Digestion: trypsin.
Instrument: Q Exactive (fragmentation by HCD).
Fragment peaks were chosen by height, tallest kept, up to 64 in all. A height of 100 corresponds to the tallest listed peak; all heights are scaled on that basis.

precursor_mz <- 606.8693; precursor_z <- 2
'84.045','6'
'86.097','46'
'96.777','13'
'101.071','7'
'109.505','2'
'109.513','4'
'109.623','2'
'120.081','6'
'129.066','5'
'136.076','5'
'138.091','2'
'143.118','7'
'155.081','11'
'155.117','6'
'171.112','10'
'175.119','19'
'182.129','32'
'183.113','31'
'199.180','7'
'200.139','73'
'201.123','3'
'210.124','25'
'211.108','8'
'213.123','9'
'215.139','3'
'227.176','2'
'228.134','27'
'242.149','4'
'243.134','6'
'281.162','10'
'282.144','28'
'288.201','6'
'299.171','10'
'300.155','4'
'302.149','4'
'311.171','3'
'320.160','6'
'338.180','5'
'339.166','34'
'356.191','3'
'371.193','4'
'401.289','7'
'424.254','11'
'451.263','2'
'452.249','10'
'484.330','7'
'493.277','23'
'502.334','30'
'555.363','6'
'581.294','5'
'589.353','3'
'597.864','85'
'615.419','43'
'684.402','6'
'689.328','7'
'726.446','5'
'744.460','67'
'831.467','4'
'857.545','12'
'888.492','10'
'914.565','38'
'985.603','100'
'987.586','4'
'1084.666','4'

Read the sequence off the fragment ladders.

For precursor m/z 606.8693 and charge 2+: neutral mass 1211.724 Da.

Take water plus a proton (19.018) as the start and read the y series from the C-terminus:
y1 175.119: +156.101 = R
y2 288.201: +113.082 = L/I
y3 401.289: +113.088 = L/I
y4 502.334: +101.045 = T
y5 615.419: +113.085 = L/I
y6 744.460: +129.041 = E
y7 857.545: +113.085 = L/I
y8 914.565: +57.020 = G
y9 985.603: +71.038 = A
y10 1084.666: +99.063 = V
End of the y ladder to MH+: 128.07 = Q

b ions read from the N-terminal end; the starting point is a proton (1.007):
b2 228.134: +227.127 = possibly A + R, or L/I + N, or Q + V
b3 299.171: +71.037 = A
b4 356.191: +57.020 = G

The peptide comes out as QVAGLEITLIR, calculated mass 1211.724 Da. The masses do not tell L from I, so that choice is not read from the ladders.

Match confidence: high
Explained peaks: 175.12 y1 | 288.20 y2 | 401.29 y3 | 502.33 y4 | 615.42 y5 | 744.46 y6 | 857.55 y7 | 914.57 y8 | 985.60 y9 | 1084.67 y10 | 228.13 b2 | 299.17 b3 | 356.19 b4 | 484.33 y4-H2O | 726.45 y6-H2O | 210.12 b2-H2O | 211.11 b2-NH3 | 281.16 b3-H2O | 282.14 b3-NH3 | 338.18 b4-H2O | 339.17 b4-NH3 | 451.26 b5-H2O | 452.25 b5-NH3 | 581.29 b6-NH3 | 101.07 a1 | 200.14 a2 | 597.86 precursor-H2O^2 | 129.07 AG internal | 143.12 VA-CO internal | 171.11 VA internal | 199.18 LI-CO internal | 215.14 IT internal | 227.18 LI internal | 242.15 AGL internal | 243.13 LE internal | 300.16 GLE internal | 371.19 AGLE internal | 84.05 imm. E-H2O | 86.10 imm. L/I